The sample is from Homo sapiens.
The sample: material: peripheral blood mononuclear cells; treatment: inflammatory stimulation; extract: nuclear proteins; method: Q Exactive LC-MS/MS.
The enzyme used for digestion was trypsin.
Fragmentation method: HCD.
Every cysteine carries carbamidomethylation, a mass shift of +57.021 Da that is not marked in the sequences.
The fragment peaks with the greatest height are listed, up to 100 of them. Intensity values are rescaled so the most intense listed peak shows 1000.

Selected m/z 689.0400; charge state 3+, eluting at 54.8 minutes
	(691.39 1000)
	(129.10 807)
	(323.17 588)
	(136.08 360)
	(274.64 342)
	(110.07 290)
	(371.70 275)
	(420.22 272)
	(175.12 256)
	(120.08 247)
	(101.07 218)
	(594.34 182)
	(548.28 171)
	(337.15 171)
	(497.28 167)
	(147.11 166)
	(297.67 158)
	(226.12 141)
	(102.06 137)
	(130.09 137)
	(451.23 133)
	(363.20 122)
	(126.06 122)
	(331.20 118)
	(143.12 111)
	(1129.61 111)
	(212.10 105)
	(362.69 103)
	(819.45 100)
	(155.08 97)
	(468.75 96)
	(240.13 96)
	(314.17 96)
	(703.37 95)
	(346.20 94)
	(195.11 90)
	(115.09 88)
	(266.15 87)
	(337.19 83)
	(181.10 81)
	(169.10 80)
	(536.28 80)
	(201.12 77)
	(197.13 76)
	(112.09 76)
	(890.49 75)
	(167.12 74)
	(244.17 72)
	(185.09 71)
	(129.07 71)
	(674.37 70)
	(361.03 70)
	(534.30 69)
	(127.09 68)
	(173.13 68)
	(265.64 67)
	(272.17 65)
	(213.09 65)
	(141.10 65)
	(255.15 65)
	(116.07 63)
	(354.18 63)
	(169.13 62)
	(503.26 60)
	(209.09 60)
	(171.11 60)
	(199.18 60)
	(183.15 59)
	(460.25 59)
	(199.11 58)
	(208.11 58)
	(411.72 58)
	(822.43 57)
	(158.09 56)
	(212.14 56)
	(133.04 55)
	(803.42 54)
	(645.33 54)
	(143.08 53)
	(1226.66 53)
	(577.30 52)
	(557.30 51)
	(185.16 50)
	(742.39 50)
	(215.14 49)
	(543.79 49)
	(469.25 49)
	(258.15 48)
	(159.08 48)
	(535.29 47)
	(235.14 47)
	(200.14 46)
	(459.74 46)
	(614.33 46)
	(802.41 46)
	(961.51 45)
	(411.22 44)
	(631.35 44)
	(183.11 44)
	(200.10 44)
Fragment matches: y7 691.39 | internal PQP 323.17 | internal PQPP 420.22 | y1 175.12 | a1 101.07 | y6 594.34 | b5 548.28 | b3-NH3 337.15 | y5 497.28 | y6++ 297.67 | b2 226.12 | b4 451.23 | y12 1129.61 | y8 819.45 | internal PAA 240.13 | y7++ 346.20 | internal PPA 266.15 | internal PPAA 337.19 | internal PPAAAQ 536.28 | imm. R-NH3 112.09 | y9 890.49 | y7-NH3 674.37 | y2 272.17 | y2-NH3 255.15 | b3 354.18 | b2-NH3 209.09 | b2-H2O 208.11 | y1-NH3 158.09 | b6 645.33 | y13 1226.66 | y6-NH3 577.30 | b7 742.39 | internal PQPPPP 614.33 | y8-NH3 802.41 | y10 961.51
Candidate peptides:
1. QPQPPPPPPPAAAQPPPGAPR (prob. 95%)
Formula: C95H145N27O25
Calculated monoisotopic mass: 2064.0905 Da
Precursor mass error: +3.7 ppm
Share of listed intensity explained: 43%
Backbone bonds with an ion: 16 of 20
Stretches of unproven order: Q1-P2, P10-A11, P17-A19